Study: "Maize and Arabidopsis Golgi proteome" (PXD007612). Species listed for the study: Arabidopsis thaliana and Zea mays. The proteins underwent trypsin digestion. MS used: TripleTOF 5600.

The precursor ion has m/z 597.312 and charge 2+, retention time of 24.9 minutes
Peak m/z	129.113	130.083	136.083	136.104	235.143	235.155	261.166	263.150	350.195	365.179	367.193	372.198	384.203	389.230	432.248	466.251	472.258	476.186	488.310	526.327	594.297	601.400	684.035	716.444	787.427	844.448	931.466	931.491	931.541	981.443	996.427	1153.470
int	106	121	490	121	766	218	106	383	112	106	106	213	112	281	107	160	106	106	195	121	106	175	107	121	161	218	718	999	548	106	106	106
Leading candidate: YVSGADLVNQK (confidence 0.90)
Protein match: Mitochondrial ATP synthase D chain-related protein (LOC100192998, A0A1D6K1W3)
Taxon: Zea mays
Precursor neutral mass: 1192.609 Da
Stretches of unproven order: Y1-V2, A5-K11
Ions assigned: y7 = 787.427, y8 = 844.448, y9 = 931.491, y9^2+ = 466.251, y1-NH3 = 130.083, y3-NH3 = 372.198, y6-NH3^2+ = 350.195, a2 = 235.143